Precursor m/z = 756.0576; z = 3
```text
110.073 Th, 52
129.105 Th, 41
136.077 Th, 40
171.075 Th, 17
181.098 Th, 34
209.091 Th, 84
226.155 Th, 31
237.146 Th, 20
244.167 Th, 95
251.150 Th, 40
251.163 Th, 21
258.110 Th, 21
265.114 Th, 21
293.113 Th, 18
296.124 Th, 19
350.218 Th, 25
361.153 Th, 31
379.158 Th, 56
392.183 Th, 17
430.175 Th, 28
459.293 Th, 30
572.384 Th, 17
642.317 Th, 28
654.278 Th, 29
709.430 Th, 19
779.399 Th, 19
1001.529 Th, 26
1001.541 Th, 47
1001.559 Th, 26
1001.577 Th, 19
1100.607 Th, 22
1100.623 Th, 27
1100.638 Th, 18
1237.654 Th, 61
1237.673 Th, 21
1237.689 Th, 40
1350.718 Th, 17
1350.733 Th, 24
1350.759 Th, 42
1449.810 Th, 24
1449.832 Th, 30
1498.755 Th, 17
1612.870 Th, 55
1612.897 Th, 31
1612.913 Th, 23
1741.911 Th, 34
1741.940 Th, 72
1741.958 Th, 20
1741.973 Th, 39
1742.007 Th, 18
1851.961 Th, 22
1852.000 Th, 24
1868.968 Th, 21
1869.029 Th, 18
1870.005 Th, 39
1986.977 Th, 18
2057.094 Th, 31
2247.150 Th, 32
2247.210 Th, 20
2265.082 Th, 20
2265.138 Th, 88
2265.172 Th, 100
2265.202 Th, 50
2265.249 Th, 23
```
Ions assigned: 244.167 y2+, 459.293 y4+, 572.384 y5+, 709.430 y6+, 1001.541 y8+, 1100.607 y9+, 1237.673 y10+, 1350.759 y11+, 1449.832 y12+, 1612.897 y13+, 1741.940 y14+, 1870.005 y15+, 209.091 b2+, 296.124 b3+, 654.278 b6+, 129.105 y1-H2O+, 226.155 y2-H2O+, 1851.961 y15-H2O+, 379.158 b4-H2O+, 181.098 a2+, 350.218 int. VLH, 392.183 int. EYV, 430.175 int. YEH, 110.073 immonium H, 136.077 immonium Y
Putative IDs:
1. (-17.03)-QPSTQEYVLHVYEHLSKPK, probability 99%
PTMs: cyclisation to pyroglutamate on the N-terminus
Formula: C104H156N26O31
Calculated monoisotopic mass: 2265.1430 Da
Precursor error: +3.5 ppm
Explained intensity: 45%
Cleavages seen: 14 of 18
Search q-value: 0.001
From protein: SLAM family member 7 (SLAMF7, Q9NQ25)
Residues: 114-132
Organism: Homo sapiens
Observed mass: 2265.151 Da
Order not shown by the fragments: Q1-P2, Y12-E13, S16-K17, P18-K19

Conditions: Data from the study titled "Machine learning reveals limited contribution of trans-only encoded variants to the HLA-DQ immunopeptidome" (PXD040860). In terms of species, the sample is from Homo sapiens. HLA-DQ affinity purification with SPVL3 antibody from cell pellets, acid elution, offline C18 RP-HPLC fractionation at pH 2 (2-min fractions), with iRT peptides added; nanoLC C18 gradient, TripleTOF 5600, positive mode IDA with CID. The sample: run type: fraction series; strain: IHW09072; material: HLA-homozygous B lymphoblastoid cells; medium: RPMI with 15% fetal bovine serum and sodium pyruvate; extract: HLA-DQ-bound peptides (SPVL3 antibody affinity eluate); fraction: RP-HPLC fraction 24. The spectra come from peptides that were not subjected to protease digestion. Source instrument: TripleTOF 5600.